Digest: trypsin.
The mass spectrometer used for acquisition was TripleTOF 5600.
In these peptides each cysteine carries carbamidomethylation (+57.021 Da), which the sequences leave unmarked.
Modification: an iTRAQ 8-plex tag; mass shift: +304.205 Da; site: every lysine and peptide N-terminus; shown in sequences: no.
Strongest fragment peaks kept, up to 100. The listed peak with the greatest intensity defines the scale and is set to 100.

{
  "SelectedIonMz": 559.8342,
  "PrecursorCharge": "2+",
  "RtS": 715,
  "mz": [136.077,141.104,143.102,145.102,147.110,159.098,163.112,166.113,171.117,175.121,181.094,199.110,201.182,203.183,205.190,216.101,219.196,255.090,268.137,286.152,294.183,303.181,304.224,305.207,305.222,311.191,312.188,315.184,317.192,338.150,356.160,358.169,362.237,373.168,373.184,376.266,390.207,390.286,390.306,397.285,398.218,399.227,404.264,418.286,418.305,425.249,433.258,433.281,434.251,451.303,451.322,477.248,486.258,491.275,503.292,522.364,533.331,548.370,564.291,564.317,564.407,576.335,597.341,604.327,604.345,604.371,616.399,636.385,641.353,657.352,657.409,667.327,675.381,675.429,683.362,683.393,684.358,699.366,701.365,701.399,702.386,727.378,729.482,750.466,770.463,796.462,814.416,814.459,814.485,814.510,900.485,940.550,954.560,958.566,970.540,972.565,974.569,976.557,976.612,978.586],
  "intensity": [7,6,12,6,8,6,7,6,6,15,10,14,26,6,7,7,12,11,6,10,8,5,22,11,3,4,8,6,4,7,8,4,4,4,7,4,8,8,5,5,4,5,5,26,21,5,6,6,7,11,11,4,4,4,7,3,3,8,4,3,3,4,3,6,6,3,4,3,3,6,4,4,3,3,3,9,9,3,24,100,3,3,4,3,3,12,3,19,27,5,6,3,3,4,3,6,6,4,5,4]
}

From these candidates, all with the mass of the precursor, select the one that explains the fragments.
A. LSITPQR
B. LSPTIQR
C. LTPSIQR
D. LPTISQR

Choice D (LPTISQR).

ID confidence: high
Explained peaks: {"175.121": "y1", "286.152": "y2-NH3", "303.181": "y2", "373.184": "y3-NH3", "390.207": "y3", "390.306": "a1", "399.227": "int PTIS", "418.305": "b1", "486.258": "y4-NH3", "503.292": "y4", "604.345": "y5", "616.399": "b3", "683.393": "y6-H2O", "684.358": "y6-NH3", "701.399": "y6", "729.482": "b4"}